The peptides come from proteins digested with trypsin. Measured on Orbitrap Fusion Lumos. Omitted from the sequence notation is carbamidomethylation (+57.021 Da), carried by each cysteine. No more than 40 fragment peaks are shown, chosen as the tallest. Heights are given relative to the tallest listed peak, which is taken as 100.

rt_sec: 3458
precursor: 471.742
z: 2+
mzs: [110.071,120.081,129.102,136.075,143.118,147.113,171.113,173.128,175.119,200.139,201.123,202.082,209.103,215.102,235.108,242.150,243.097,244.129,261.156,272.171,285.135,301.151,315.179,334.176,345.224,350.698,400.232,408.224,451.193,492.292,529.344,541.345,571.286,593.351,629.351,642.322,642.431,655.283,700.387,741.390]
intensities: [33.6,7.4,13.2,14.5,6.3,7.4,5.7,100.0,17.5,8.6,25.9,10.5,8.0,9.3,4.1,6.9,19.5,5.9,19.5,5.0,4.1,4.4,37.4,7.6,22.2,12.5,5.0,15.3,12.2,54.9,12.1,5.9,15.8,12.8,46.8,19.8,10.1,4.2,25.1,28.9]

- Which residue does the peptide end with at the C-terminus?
  Residue: arginine (R).

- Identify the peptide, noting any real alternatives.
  {"(fo)-DVAHFGIR": "85%"}

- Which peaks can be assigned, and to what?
  110.071 = imm(H), 120.081 = imm(F), 143.118 = internal VA-CO, 171.113 = internal VA, 175.119 = y1, 209.103 = internal AH, 215.102 = a2, 243.097 = b2, 285.135 = internal HF, 315.179 = y5²⁺, 345.224 = y3, 350.698 = y6²⁺, 400.232 = y7²⁺, 451.193 = b4, 492.292 = y4, 629.351 = y5, 655.283 = b6, 700.387 = y6

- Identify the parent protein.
  Retinol dehydrogenase 5 (RDH5, Q92781), residues 192 to 199.

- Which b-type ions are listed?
  b2, b4 and b6.

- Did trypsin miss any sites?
  None present.

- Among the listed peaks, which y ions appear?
  y1, y3, y4, y5, y6 and y7.